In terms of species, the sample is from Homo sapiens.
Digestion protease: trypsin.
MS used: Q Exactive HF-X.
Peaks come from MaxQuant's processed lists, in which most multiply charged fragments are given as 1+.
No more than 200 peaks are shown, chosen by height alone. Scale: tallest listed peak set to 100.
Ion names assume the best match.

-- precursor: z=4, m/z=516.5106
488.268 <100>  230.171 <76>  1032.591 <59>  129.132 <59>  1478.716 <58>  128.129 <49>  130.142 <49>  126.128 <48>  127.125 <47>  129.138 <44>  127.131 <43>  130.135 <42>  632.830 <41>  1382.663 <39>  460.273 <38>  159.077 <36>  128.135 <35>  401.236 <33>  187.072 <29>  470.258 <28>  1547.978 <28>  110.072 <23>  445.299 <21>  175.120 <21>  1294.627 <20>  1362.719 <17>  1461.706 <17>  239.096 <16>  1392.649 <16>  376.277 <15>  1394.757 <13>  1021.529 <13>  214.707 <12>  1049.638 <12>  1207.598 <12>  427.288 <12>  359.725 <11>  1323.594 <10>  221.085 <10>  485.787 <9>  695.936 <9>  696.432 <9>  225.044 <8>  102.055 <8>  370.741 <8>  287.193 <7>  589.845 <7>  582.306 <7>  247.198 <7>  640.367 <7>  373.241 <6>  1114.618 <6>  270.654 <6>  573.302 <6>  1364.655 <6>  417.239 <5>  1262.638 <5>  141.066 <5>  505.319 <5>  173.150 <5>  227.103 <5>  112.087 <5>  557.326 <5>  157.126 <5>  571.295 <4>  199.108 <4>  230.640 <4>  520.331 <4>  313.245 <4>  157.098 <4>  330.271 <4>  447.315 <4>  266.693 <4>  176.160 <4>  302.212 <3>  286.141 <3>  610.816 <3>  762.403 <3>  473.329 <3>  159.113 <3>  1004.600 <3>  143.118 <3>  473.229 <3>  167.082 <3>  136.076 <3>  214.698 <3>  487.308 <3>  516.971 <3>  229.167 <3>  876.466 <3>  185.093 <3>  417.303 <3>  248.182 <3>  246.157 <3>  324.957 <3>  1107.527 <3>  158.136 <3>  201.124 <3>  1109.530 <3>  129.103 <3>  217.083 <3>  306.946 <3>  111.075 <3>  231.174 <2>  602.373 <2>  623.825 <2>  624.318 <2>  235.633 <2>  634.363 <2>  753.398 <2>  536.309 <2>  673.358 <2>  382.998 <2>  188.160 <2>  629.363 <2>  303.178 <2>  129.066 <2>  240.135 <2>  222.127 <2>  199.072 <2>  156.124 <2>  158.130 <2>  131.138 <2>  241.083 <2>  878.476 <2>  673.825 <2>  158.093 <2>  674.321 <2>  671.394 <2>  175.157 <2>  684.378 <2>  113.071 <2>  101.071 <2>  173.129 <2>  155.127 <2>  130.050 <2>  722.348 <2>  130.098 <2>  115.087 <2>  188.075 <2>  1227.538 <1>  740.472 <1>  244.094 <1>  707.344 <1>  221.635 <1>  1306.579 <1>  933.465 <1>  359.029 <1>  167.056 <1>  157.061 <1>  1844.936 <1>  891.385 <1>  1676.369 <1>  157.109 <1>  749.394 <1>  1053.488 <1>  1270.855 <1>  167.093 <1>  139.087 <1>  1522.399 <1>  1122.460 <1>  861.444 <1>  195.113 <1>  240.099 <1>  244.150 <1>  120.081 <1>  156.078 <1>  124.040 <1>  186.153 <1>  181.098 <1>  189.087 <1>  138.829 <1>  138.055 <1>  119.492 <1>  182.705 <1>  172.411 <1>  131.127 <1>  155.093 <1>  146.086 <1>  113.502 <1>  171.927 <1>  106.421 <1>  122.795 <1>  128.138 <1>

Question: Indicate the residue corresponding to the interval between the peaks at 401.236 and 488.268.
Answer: A residue mass of 87.032, that of serine (S), matches the observed gap of 87.032.

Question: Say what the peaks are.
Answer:
| m/z | ion |
|---|---|
| 376.277 | y1 +K[TMT6plex] |
| 505.319 | y2 +E |
| 634.363 | y3 +E |
| 1021.529 | y6 +AC[Carbamidomethyl]R |
| 1207.598 | y8 +GE |
| 1294.627 | y9 +S |
| 1478.716 | y11 +PS |
| 287.193 | b1 +[TMT6plex]-G |
| 401.236 | b2 +N |
| 488.268 | b3 +S |
| 487.308 | y2-H2O |
| 933.465 | y5-NH3 |
| 470.258 | b3-H2O |
| 373.241 | a2 |
| 460.273 | a3 |
| 102.055 | imm(E) |
| 112.087 | imm(R-NH3) |
| 230.171 | whole tag |
| 126.128 | reporter |
| 127.125 | reporter |
| 127.131 | reporter |
| 128.129 | reporter |
| 128.135 | reporter |
| 128.138 | reporter |
| 129.132 | reporter |
| 129.138 | reporter |
| 130.135 | reporter |
| 130.142 | reporter |
| 131.138 | reporter |
| 231.174 | whole tag iso1 |

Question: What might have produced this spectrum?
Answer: {"[TMT6plex]-GNSPPSSGEAC[Carbamidomethyl]REEK[TMT6plex]": "99%"}

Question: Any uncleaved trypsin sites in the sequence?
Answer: Missed cleavage count: 1; located after R12.

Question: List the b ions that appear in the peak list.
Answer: b1, b2 and b3.